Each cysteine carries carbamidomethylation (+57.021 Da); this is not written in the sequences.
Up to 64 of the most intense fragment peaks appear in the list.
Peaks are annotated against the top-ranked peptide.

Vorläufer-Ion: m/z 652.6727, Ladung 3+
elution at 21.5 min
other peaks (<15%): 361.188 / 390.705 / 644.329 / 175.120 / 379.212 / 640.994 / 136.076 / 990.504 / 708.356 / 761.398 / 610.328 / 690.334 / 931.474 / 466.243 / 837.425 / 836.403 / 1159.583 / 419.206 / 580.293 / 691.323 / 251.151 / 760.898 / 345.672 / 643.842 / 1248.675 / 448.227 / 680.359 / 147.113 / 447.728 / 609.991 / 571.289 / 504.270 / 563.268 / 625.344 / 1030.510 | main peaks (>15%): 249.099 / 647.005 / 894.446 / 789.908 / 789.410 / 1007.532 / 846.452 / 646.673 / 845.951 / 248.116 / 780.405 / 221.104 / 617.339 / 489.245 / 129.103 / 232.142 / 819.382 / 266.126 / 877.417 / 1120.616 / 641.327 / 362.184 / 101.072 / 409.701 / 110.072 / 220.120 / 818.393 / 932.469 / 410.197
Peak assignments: y1 +R at 175.120; y2 +G at 232.142; y3 +E at 361.188; y4 +Q at 489.245; y5 +K at 617.339; y6 +Y at 780.405; y6^2+ at 390.705; y7 +N at 894.446; y7^2+ at 447.728; y8 +L at 1007.532; y8^2+ at 504.270; y9 +L at 1120.616; y10 +Q at 1248.675; y13^2+ +GSQ at 760.898; y14^2+ +G at 789.410; y15^2+ +L at 845.951; y16^3+ +H at 609.991; b2 +QH at 266.126; b3 +L at 379.212; b8 at 836.403; y7-NH3 at 877.417; y8-NH3 at 990.504; y11-NH3^2+ at 680.359; b2-H2O at 248.116; b2-NH3 at 249.099; b3-NH3 at 362.184; b4-NH3 at 419.206; b7-H2O at 690.334; b7-NH3 at 691.323; b7-H2O^2+ at 345.672; b8-H2O at 818.393; b8-NH3 at 819.382; b8-H2O^2+ at 409.701; b8-NH3^2+ at 410.197; b9-H2O at 931.474; b9-NH3 at 932.469; b9-H2O^2+ at 466.243; b11-NH3 at 1159.583; b14-NH3^2+ at 789.908; a1 at 101.072; precursor-H2O^3+ at 646.673; precursor-NH3^3+ at 647.005; internal HL at 251.151; immonium H at 110.072; immonium Y at 136.076; y7^2+ isotope at 448.227; y16^3+ isotope at 610.328; y13^2+ isotope at 761.398; y15^2+ isotope at 846.452
Proposed peptide: QHLGGSQQLLNYKQEGR
Confidence: 0.99
Elemental formula: C83H134N28O27
Theoretical neutral mass: 1954.9973 Da
Species: Homo sapiens

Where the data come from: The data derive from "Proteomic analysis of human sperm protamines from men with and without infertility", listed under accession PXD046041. The material is from Homo sapiens. Sample conditions: material: sperm; extract: acid-extracted protamines, gel bands of protamine 1 and 2. Protein digestion was performed with trypsin. Spectra were acquired on Orbitrap Fusion Lumos.